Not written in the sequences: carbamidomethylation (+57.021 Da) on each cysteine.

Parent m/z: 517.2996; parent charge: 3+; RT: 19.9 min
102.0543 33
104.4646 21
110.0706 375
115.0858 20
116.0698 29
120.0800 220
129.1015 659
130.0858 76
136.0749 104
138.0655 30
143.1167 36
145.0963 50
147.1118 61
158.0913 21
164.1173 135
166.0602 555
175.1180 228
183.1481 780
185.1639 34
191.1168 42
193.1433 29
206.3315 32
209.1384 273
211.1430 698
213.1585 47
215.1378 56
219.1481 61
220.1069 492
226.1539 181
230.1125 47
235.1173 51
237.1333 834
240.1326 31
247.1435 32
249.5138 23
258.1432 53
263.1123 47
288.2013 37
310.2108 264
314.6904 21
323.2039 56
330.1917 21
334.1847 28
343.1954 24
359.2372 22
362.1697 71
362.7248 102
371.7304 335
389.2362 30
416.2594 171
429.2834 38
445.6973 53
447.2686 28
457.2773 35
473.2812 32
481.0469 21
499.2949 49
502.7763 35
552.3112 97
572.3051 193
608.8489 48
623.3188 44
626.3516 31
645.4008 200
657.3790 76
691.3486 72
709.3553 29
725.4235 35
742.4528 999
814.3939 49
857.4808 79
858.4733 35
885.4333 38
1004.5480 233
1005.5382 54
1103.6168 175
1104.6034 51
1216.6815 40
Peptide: VHPIVFDPKTGAIR
Conf.: secure, 99%
Modified residues: none | Molecular formula: C72H116N20O18 | Precursor error: -0.4 ppm | Explained intensity: 69% | Protein match: Carbonic anhydrase (PHATRDRAFT_42406, B7FNU0) | Protein positions: 240-253 | Precursor neutral mass: 1548.877 Da
Peak assignments: [(742.4528, "y7"), (237.1333, "b2"), (183.1481, "internal-PI-CO"), (211.1430, "internal-PI"), (110.0706, "imm. H"), (371.7304, "y7++"), (209.1384, "a2"), (310.2108, "internal-PIV"), (1004.5480, "y9"), (175.1180, "y1"), (120.0800, "imm. F"), (645.4008, "y6"), (572.3051, "internal-PIVFD"), (226.1539, "internal-PK"), (1103.6168, "y10"), (416.2594, "y4"), (362.7248, "y7-H2O++"), (552.3112, "y10++"), (857.4808, "y8"), (657.3790, "y12++"), (362.1697, "internal-VFD"), (219.1481, "internal-VF-CO"), (323.2039, "y6++"), (235.1173, "internal-HP"), (499.2949, "y5-H2O"), (608.8489, "y11++"), (213.1585, "internal-IV"), (230.1125, "internal-TGA"), (288.2013, "y2"), (725.4235, "y7-NH3"), (502.7763, "y9++"), (457.2773, "internal-PIVF"), (185.1639, "internal-IV-CO"), (247.1435, "internal-VF"), (447.2686, "b4"), (334.1847, "b3"), (343.1954, "internal-TGAI"), (359.2372, "y3"), (314.6904, "y6-NH3++"), (158.0913, "y1-NH3")]

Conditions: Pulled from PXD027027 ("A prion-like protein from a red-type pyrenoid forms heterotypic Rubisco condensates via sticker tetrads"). The sample under study is from Phaeodactylum tricornutum CCAP 1055/1. Co-immunoprecipitation of Rubisco from the diatom Phaeodactylum tricornutum was used to identify Rubisco-interacting proteins that could scaffold the pyrenoid, leading to the linker protein PYCO1. Pull-downs with an anti-Rubisco large subunit antibody were done with or without prior in vivo crosslinking with DSP to capture transient interactions. Experimental condition: strain: CCAP 1055/1; material: cells, soluble lysate fraction; extract: anti-Rubisco co-immunoprecipitation; treatment: DSP crosslinking. The sample was digested using trypsin. Peptides were fragmented with HCD and the spectra were recorded on Q Exactive.